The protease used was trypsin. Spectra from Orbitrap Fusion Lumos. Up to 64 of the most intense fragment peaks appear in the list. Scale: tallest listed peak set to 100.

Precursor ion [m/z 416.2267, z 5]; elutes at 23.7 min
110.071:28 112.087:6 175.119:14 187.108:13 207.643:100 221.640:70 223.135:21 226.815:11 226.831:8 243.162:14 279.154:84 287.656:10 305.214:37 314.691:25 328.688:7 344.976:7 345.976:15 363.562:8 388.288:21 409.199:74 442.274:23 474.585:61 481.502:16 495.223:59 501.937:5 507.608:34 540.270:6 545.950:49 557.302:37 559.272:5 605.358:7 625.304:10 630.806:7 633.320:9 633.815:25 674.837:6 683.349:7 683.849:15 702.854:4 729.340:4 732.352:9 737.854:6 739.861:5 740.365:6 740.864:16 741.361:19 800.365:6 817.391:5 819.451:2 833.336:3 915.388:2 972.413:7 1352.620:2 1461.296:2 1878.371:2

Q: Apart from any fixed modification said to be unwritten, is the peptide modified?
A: Yes, the peptide carries a TMTpro tag on the N-terminus and a TMTpro tag on K4.

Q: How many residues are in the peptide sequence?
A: It has 12 residues.

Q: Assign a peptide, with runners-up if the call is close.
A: [+304.2071]-HDVK[+304.2071]GDNEENRR (99%)

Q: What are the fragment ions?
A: H immonium at 110.071 | R-NH3 immonium at 112.087 | y1 at 175.119 | b1 2+ at 221.640 | y3 2+ at 223.135 | b2 2+ at 279.154 | y4 2+ at 287.656 | cleaved tag at 305.214 | b3 2+ at 328.688 | b4 3+ at 363.562 | y6 2+ at 409.199 | b1 at 442.274 | y9 3+ at 474.585 | y8 2+ at 495.223 | b8 3+ at 501.937 | y10 3+ at 507.608 | y11 3+ at 545.950 | b2 at 557.302 | int. K[+304.2071]GD at 605.358 | y9-NH3 2+ at 702.854 | y6-NH3 at 800.365 | y6 at 817.391 | y7-NH3 at 915.388 | y8-NH3 at 972.413